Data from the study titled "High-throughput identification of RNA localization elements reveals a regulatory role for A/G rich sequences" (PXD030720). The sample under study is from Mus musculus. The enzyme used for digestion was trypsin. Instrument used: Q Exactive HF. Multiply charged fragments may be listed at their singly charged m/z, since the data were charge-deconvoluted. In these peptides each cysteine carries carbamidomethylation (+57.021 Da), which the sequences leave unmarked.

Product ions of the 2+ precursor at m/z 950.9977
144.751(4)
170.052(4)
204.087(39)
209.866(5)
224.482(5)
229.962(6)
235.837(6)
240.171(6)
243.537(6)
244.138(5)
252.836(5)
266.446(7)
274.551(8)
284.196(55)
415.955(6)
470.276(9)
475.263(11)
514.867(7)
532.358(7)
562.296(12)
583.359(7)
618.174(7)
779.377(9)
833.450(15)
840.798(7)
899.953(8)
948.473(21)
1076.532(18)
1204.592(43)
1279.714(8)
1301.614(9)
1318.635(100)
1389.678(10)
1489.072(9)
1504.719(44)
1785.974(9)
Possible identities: {"GLLLWNQQDGTLSATQR": "99%"}
Molecular formula: C82H133N25O27
Monoisotopic mass: 1899.9803 Da
Matched intensity: 63%
Taxon: Mus musculus
Observed mass: 1899.981 Da
Order taken from the database: G1-L3, G10-L12, A14-R17
Ions assigned:
144.751(4) (n/a)
170.052(4) (n/a)
204.087(39) (n/a)
209.866(5) (n/a)
224.482(5) (n/a)
229.962(6) (n/a)
235.837(6) (n/a)
240.171(6) (n/a)
243.537(6) (n/a)
244.138(5) (n/a)
252.836(5) (n/a)
266.446(7) (n/a)
274.551(8) (n/a)
284.196(55) (b3)
415.955(6) (n/a)
470.276(9) (n/a)
475.263(11) (y4)
514.867(7) (n/a)
532.358(7) (n/a)
562.296(12) (y5)
583.359(7) (b5)
618.174(7) (n/a)
779.377(9) (n/a)
833.450(15) (y8)
840.798(7) (n/a)
899.953(8) (n/a)
948.473(21) (y9)
1076.532(18) (y10)
1204.592(43) (y11)
1279.714(8) (n/a)
1301.614(9) (y12-NH3)
1318.635(100) (y12)
1389.678(10) (n/a)
1489.072(9) (n/a)
1504.719(44) (y13)
1785.974(9) (n/a)